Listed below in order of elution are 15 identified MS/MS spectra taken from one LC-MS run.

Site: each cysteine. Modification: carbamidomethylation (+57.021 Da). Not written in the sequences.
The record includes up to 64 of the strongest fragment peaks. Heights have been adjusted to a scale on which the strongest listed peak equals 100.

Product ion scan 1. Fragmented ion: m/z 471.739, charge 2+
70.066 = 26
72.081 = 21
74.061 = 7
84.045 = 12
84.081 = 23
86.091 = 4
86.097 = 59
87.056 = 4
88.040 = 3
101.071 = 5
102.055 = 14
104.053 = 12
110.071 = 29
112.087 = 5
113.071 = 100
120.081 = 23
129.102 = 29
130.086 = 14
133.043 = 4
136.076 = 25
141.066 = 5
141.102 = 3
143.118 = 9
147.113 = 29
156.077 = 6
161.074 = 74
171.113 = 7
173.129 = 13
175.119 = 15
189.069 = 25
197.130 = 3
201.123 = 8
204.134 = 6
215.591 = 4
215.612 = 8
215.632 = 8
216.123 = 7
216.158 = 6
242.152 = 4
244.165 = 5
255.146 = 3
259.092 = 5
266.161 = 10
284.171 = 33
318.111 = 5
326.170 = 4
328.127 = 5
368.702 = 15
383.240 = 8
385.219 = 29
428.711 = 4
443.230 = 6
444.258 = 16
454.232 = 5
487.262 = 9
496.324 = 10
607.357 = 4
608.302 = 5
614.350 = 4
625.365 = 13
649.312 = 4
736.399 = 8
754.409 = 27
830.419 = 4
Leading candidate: GMEELVHK
Reliability: confident
Order not shown by the fragments: none
Annotated peaks: imm V = 72.081, imm E-H2O = 84.045, imm K-NH3 = 84.081, imm L/I = 86.097, imm E = 102.055, imm M = 104.053, imm H = 110.071, y1-H2O = 129.102, y1-NH3 = 130.086, y1 = 147.113, a2 = 161.074, b2 = 189.069, int EE = 259.092, y2-H2O = 266.161, y2 = 284.171, b3 = 318.111, y6-H2O²⁺ = 368.702, y3 = 383.240, y7²⁺ = 443.230, y4 = 496.324, y5-H2O = 607.357, y5 = 625.365, y6-H2O = 736.399, y6 = 754.409

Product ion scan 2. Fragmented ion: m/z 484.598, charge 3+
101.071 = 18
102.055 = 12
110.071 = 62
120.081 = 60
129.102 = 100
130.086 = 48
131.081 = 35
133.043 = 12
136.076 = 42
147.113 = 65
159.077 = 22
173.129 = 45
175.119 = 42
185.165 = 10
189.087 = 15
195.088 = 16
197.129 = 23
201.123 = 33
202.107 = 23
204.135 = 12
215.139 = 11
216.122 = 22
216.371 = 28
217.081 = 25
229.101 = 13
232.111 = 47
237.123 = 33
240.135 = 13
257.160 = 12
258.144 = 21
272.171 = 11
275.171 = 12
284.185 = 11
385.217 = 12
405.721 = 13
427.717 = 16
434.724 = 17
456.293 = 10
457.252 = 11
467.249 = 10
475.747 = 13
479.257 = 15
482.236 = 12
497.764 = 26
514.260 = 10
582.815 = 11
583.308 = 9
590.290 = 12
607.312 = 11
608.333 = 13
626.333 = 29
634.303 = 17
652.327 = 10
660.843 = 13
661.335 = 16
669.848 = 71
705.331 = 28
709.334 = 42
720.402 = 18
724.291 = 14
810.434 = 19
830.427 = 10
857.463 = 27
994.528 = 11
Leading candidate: ISSGLHHLQGFQK
Reliability: confident
Order not shown by the fragments: G4-L5, L8-Q9, G10-F11
Annotated peaks: imm Q = 101.071, imm H = 110.071, imm F = 120.081, y1-H2O = 129.102, y1-NH3 = 130.086, y1 = 147.113, a2 = 173.129, b2 = 201.123, y4²⁺ = 240.135, y2-H2O = 257.160, y2-NH3 = 258.144, y2 = 275.171, y4 = 479.257, y8²⁺ = 497.764, y10²⁺ = 582.815, y5-NH3 = 590.290, y11²⁺ = 626.333, y12-H2O²⁺ = 660.843, y12-NH3²⁺ = 661.335, y12²⁺ = 669.848, y6 = 720.402, y7 = 857.463, y8 = 994.528

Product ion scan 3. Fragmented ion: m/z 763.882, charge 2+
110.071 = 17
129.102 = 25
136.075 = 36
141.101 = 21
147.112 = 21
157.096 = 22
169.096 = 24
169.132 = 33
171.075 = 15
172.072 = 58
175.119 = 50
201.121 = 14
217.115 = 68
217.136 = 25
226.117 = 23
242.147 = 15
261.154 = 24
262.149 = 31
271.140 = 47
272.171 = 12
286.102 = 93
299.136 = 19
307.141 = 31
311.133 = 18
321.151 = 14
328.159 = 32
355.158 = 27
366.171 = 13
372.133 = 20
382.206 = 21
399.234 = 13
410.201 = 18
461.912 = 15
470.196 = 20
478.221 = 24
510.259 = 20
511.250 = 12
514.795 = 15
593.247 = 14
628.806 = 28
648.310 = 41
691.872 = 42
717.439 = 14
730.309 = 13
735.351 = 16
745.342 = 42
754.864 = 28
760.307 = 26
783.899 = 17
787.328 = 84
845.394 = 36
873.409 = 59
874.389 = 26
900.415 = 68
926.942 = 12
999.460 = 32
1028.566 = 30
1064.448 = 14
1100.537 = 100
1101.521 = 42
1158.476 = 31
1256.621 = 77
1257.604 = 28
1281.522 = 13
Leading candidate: NGVGVTVIGHDSESR
Reliability: confident
Order not shown by the fragments: N1-G2, T6-V7, S12-E13
Annotated peaks: imm H = 110.071, b2 = 172.072, y1 = 175.119, y2 = 262.149, b3 = 271.140, b4-NH3 = 311.133, b4 = 328.159, b5-NH3 = 410.201, y4 = 478.221, b6-H2O = 510.259, b6-NH3 = 511.250, y5 = 593.247, y12²⁺ = 628.806, y6 = 730.309, parent-H2O²⁺ = 754.864, y7 = 787.328, y8 = 900.415, y10 = 1100.537, y12 = 1256.621

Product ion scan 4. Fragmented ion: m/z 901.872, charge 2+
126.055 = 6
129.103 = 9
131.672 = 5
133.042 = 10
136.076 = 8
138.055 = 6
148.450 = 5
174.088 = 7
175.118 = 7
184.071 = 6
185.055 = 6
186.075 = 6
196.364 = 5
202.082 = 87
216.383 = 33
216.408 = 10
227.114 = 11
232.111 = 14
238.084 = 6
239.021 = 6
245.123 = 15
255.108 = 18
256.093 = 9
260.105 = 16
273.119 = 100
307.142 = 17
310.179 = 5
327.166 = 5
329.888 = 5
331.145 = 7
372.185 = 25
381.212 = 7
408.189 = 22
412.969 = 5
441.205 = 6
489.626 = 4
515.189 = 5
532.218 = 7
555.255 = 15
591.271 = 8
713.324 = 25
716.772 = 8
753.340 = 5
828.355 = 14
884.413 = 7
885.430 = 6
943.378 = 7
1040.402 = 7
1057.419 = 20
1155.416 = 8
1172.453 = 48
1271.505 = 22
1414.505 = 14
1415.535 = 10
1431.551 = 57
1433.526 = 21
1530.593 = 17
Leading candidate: NSAVCVDNDDGTFTCK
Reliability: confident
Order not shown by the fragments: N1-S2, G11-T12, C15-K16
Annotated peaks: y1-H2O = 129.103, imm C(cam) = 133.042, a2 = 174.088, b2-H2O = 184.071, b2-NH3 = 185.055, b2 = 202.082, int VC-CO = 232.111, a3 = 245.123, b3-H2O = 255.108, b3-NH3 = 256.093, int VC = 260.105, b3 = 273.119, y2 = 307.142, int AVC = 331.145, b4 = 372.185, y3 = 408.189, b5-NH3 = 515.189, b5 = 532.218, y4 = 555.255, y6 = 713.324, y7 = 828.355, y8 = 943.378, y9-NH3 = 1040.402, y9 = 1057.419, y10-NH3 = 1155.416, y10 = 1172.453, y11 = 1271.505, y12-NH3 = 1414.505, y12 = 1431.551, y13 = 1530.593

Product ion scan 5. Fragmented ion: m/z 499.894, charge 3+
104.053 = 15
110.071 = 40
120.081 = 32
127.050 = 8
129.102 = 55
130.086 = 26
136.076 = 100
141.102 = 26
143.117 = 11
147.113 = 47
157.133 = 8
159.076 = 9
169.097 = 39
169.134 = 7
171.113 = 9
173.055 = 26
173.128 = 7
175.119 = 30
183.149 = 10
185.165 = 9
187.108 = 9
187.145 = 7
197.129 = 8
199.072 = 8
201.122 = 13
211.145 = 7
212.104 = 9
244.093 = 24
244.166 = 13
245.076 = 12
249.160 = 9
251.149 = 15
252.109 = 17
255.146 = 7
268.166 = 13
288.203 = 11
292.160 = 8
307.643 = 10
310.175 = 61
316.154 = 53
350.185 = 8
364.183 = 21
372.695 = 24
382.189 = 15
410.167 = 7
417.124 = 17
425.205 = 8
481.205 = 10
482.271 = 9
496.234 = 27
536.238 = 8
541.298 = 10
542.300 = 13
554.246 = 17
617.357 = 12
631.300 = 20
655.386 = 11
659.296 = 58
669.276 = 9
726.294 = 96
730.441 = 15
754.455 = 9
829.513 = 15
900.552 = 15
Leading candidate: MLHNYIGDEDYK
Reliability: confident
Order not shown by the fragments: M1-H3
Annotated peaks: imm M = 104.053, imm H = 110.071, y1-H2O = 129.102, y1-NH3 = 130.086, imm Y = 136.076, int IG-CO = 143.117, y1 = 147.113, int IG = 171.113, int GD = 173.055, int DE = 245.076, int LH = 251.149, int HN = 252.109, y2 = 310.175, b3-H2O = 364.183, b3 = 382.189, int GDED = 417.124, y3 = 425.205, b4 = 496.234, y4-H2O = 536.238, y4 = 554.246, a5 = 631.300, b5 = 659.296, y5 = 669.276, y6 = 726.294

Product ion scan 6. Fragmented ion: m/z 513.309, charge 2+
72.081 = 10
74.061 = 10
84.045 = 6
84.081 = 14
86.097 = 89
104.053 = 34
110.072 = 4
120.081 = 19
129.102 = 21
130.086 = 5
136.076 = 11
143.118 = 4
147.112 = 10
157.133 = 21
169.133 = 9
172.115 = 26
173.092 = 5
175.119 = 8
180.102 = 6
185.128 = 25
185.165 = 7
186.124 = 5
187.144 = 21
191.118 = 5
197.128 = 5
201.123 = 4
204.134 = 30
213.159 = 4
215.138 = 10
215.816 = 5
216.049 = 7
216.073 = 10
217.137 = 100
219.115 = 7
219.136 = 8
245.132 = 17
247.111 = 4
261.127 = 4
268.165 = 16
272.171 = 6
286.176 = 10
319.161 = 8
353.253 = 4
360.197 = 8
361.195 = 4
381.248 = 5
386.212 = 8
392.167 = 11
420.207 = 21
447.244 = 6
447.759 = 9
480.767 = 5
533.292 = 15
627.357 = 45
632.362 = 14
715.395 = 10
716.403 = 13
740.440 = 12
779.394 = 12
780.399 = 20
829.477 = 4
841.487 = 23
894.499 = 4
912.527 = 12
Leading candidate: IATILQNPR
Reliability: confident
Order not shown by the fragments: L5-Q6
Annotated peaks: imm T = 74.061, imm Q-NH3 = 84.045, imm L/I = 86.097, a2 = 157.133, y1 = 175.119, b2 = 185.128, b3-H2O = 268.165, y2 = 272.171, b3 = 286.176, b4-H2O = 381.248, y3 = 386.212, y8-H2O²⁺ = 447.759, y5 = 627.357, y6 = 740.440, y7 = 841.487, y8 = 912.527
Further peaks fit a co-eluting peptide: MIM[Oxidation]VITDGK, charge 2, m/z 512.26; its peaks: y1 = 147.112, y2 = 204.134, b2 = 245.132, y3 = 319.161, b3 = 392.167, y4 = 420.207, y5 = 533.292, y6 = 632.362, y7 = 779.394

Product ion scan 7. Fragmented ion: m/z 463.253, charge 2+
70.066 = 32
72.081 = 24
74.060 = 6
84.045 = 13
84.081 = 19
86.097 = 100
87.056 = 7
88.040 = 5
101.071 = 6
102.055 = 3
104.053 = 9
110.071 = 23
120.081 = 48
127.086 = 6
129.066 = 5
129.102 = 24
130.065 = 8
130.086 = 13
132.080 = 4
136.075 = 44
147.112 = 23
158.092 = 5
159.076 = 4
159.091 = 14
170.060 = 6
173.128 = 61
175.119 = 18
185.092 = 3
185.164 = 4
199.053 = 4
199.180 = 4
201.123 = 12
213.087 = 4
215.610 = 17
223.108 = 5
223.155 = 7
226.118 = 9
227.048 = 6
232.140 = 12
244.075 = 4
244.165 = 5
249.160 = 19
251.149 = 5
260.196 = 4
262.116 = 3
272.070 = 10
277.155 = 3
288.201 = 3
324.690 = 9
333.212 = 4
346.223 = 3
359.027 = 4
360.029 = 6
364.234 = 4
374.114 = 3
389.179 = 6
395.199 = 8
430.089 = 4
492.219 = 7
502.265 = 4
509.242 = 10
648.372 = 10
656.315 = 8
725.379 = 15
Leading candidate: SLSASFSVK
Reliability: fairly confident
Order not shown by the fragments: S1-L2, S3-F6, S7-V8
Annotated peaks: imm V = 72.081, imm K-NH3 = 84.081, imm L/I = 86.097, imm F = 120.081, y1-H2O = 129.102, y1-NH3 = 130.086, y1 = 147.112, a2 = 173.128, b2 = 201.123, y3 = 333.212, y7 = 725.379

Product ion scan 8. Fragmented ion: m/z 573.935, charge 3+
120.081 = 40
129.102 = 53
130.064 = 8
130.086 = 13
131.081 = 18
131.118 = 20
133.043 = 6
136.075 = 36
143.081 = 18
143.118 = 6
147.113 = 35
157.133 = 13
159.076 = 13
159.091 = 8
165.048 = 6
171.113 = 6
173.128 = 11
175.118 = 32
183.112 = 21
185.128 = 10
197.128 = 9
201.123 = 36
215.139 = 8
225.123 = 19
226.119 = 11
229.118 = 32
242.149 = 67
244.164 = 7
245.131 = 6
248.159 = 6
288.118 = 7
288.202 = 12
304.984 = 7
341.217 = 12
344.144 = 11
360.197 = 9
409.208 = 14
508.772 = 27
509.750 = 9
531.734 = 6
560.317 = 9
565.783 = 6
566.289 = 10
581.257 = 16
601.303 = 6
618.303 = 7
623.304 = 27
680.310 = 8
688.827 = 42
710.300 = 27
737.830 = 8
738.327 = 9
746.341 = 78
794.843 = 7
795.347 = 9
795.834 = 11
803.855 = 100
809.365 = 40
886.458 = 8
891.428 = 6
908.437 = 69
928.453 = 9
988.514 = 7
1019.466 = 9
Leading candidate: LDDMNDRWNSLNAR
Reliability: confident
Order not shown by the fragments: R7-N9, S10-L11
Annotated peaks: imm W = 159.091, y1 = 175.118, a2 = 201.123, b2 = 229.118, b3 = 344.144, y3 = 360.197, y8²⁺ = 508.772, y5 = 560.317, y9²⁺ = 566.289, y10²⁺ = 623.304, y11-NH3²⁺ = 680.310, y11²⁺ = 688.827, b12²⁺ = 737.830, b12²⁺ 13C = 738.327, y12²⁺ = 746.341, y13-H2O²⁺ = 794.843, y13-NH3²⁺ = 795.347, y13²⁺ = 803.855

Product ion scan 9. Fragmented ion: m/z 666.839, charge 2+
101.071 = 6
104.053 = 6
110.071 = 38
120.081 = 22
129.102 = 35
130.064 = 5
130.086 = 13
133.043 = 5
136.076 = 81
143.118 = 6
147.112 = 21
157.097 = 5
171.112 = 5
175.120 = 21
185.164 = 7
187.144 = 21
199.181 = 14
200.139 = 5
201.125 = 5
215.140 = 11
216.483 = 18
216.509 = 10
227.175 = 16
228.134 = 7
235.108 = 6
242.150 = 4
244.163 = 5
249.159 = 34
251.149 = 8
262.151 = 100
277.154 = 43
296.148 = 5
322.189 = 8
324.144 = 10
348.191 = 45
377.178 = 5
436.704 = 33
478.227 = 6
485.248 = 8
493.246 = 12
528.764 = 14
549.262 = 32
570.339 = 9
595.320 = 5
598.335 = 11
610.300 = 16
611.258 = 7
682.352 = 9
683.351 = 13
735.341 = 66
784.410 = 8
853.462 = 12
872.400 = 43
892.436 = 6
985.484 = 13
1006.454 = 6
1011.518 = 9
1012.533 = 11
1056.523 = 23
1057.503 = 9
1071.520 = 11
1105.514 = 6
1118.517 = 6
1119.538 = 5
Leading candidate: IYALHWATDSR
Reliability: confident
Order not shown by the fragments: none
Annotated peaks: imm H = 110.071, imm Y = 136.076, y1 = 175.120, int YA = 235.108, a2 = 249.159, int LH = 251.149, y2 = 262.151, b2 = 277.154, int HW-CO = 296.148, int ALH = 322.189, int HW = 324.144, b3 = 348.191, y3 = 377.178, y7²⁺ = 436.704, y4 = 478.227, int YALH = 485.248, y8²⁺ = 493.246, y9²⁺ = 528.764, y5 = 549.262, a5 = 570.339, b5 = 598.335, y10²⁺ = 610.300, y6 = 735.341, b6 = 784.410, y7 = 872.400, y8 = 985.484, y9 = 1056.523, b9 = 1071.520

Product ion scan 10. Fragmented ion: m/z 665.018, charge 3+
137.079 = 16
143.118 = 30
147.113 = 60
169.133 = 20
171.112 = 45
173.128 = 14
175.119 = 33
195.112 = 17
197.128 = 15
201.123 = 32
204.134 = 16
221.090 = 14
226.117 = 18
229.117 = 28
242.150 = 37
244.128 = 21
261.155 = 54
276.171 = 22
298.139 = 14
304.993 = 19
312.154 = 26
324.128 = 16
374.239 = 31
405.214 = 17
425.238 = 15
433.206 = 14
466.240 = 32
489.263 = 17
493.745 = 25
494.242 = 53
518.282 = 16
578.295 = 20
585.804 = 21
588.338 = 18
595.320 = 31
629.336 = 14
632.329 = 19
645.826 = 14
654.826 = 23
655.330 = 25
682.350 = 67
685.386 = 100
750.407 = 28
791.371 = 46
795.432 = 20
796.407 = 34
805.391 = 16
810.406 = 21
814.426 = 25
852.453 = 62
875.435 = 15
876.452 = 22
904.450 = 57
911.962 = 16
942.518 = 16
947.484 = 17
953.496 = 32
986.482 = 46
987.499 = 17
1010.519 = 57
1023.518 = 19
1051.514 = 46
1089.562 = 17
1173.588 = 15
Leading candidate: VAAEHPDAIFKEPVDINK
Reliability: confident
Order not shown by the fragments: E4-A8
Annotated peaks: a2 = 143.118, y1 = 147.113, int PV-CO = 169.133, b2 = 171.112, int PV = 197.128, int DI-CO = 201.123, int DI = 229.117, b3 = 242.150, y2-NH3 = 244.128, y2 = 261.155, int FK = 276.171, int PVD = 312.154, y3 = 374.239, int FKE = 405.214, int PVDI = 425.238, y4 = 489.263, y5 = 588.338, b12-H2O²⁺ = 645.826, b12²⁺ = 654.826, b12²⁺ 13C = 655.330, y6 = 685.386, b8 = 791.371, y7-H2O = 796.407, b15²⁺ = 810.406, y7 = 814.426, y15²⁺ = 876.452, b9 = 904.450, y16²⁺ = 911.962, y8 = 942.518, y17²⁺ = 947.484, a10 = 1023.518, b10 = 1051.514

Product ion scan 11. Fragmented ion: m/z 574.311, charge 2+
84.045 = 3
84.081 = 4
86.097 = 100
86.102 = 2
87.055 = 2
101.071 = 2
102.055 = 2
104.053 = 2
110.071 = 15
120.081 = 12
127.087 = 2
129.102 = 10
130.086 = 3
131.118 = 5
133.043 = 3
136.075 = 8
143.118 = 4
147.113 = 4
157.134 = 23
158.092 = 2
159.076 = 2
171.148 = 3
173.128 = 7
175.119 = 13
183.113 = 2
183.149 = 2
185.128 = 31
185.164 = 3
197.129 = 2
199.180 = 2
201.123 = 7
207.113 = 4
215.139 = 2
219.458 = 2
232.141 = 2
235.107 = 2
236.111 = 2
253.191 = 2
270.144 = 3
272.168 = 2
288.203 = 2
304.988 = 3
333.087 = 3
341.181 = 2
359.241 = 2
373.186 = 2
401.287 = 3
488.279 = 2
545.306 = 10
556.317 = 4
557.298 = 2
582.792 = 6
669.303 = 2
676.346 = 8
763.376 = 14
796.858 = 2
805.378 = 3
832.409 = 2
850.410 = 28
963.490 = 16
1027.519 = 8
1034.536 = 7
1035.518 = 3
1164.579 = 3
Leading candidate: IALSSMGEALR
Reliability: confident
Order not shown by the fragments: none
Annotated peaks: imm E-H2O = 84.045, imm L/I = 86.097, imm E = 102.055, imm M = 104.053, a2 = 157.134, y1-NH3 = 158.092, int LS-CO = 173.128, y1 = 175.119, int LS-H2O = 183.113, b2 = 185.128, int LS = 201.123, y2 = 288.203, y3 = 359.241, y7-H2O²⁺ = 373.186, y4 = 488.279, y5 = 545.306, y6 = 676.346, y7 = 763.376, y8-H2O = 832.409, y8 = 850.410, y9 = 963.490, y10 = 1034.536

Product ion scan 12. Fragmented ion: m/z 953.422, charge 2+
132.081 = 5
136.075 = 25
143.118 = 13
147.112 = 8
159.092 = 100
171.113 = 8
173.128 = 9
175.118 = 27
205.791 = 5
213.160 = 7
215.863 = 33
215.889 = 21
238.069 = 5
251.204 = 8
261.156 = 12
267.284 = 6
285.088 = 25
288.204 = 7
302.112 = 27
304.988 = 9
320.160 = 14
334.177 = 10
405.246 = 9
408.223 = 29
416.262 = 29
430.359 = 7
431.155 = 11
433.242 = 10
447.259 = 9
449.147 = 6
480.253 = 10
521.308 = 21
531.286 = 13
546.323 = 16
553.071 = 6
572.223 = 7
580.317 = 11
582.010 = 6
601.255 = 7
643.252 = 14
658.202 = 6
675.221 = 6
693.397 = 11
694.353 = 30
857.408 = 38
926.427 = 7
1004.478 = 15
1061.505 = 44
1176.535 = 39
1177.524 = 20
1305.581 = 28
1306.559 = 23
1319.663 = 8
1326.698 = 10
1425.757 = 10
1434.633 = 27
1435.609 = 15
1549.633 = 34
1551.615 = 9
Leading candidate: GLWDEEDGFYYDQLR
Reliability: confident
Order not shown by the fragments: G1-L2
Annotated peaks: imm Y = 136.075, a2 = 143.118, imm W = 159.092, b2 = 171.113, y1 = 175.118, y2 = 288.204, int WD = 302.112, y3 = 416.262, int WDE = 431.155, y4 = 531.286, b5 = 601.255, y5 = 694.353, y6 = 857.408, y7 = 1004.478, y8 = 1061.505, y9 = 1176.535, y10 = 1305.581, y11 = 1434.633, y12 = 1549.633

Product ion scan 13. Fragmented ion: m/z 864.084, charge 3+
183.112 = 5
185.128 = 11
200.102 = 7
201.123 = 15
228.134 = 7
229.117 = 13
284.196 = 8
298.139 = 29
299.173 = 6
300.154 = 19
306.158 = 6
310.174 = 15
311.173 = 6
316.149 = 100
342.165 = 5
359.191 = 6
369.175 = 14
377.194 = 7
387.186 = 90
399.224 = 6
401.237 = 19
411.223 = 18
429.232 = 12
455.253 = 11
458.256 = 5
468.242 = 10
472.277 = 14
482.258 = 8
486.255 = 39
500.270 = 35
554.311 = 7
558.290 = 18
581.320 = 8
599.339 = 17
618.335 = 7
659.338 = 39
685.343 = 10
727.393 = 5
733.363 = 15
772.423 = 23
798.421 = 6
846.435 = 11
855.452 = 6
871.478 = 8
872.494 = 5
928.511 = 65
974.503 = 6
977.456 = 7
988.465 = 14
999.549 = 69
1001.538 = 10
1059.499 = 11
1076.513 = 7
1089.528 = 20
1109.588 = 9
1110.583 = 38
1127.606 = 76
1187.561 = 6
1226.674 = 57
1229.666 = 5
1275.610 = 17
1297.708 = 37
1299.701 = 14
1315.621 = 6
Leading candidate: YTEHSTVGLAQQWDQLDQLAMR
Reliability: fairly confident
Order not shown by the fragments: Y1-L9, Q18-L19, M21-R22
Annotated peaks: y2 = 306.158, y3 = 377.194, y5 = 618.335, y6 = 733.363, y7 = 846.435, y8 = 974.503, b9 = 988.465, b10 = 1059.499, y9 = 1089.528, b11 = 1187.561, y10 = 1275.610, b12 = 1315.621

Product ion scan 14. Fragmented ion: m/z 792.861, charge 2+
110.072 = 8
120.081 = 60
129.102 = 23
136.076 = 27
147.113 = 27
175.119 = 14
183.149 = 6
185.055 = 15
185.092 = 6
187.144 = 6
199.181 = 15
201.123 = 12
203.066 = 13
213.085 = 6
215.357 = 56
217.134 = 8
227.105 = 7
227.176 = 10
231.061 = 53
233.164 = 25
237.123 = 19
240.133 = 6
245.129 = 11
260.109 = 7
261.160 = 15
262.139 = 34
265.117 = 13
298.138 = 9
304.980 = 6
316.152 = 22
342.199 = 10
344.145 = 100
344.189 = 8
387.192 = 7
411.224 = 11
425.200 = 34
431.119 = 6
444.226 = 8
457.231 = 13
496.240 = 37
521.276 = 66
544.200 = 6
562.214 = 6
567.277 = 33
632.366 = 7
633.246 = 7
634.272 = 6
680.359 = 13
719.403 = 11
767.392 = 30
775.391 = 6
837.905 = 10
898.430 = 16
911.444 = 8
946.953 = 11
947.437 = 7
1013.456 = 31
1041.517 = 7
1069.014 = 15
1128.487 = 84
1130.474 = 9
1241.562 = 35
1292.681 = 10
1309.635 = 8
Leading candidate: DDLLDDMSLAAYDK
Reliability: confident
Order not shown by the fragments: none
Annotated peaks: y1-H2O = 129.102, imm Y = 136.076, y1 = 147.113, int LL-CO = 199.181, int SL = 201.123, a2 = 203.066, int LL = 227.176, b2 = 231.061, y2 = 262.139, a3 = 316.152, int DLL = 342.199, b3 = 344.145, y3 = 425.200, b4 = 457.231, y4 = 496.240, y5 = 567.277, y6 = 680.359, y7 = 767.392, y8 = 898.430, y9 = 1013.456, y10 = 1128.487, y11 = 1241.562

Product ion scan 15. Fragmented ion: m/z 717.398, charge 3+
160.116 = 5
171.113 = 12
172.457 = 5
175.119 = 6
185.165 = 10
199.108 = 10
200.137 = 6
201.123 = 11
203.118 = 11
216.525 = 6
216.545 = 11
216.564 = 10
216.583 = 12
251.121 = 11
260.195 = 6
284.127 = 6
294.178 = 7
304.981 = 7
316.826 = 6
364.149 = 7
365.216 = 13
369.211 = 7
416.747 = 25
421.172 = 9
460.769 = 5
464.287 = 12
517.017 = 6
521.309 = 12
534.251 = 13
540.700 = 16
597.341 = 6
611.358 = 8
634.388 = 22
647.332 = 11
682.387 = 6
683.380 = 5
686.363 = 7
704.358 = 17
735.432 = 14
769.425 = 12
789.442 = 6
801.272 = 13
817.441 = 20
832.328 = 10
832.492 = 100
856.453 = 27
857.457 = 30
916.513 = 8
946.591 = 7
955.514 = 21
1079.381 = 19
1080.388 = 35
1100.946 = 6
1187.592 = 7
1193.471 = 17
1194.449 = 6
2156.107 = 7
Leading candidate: IGYEAIGLVDSSLPTIGVFAK
Reliability: confident
Order not shown by the fragments: I1-G2, Y3-A5, D10-L13, F19-K21
Annotated peaks: b2 = 171.113, int PT = 199.108, y2-H2O = 200.137, y2-NH3 = 201.123, int YEA = 364.149, y3 = 365.216, int PTIG = 369.211, y8²⁺ = 416.747, int GYEA = 421.172, y4 = 464.287, y5 = 521.309, b5 = 534.251, y6 = 634.388, b6 = 647.332, b7-H2O = 686.363, b7 = 704.358, y7 = 735.432, a8 = 789.442, b8 = 817.441, y8 = 832.492, b9 = 916.513, b12-H2O = 1187.592

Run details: Digestion: trypsin. Setup: Q Exactive HF-X, HCD.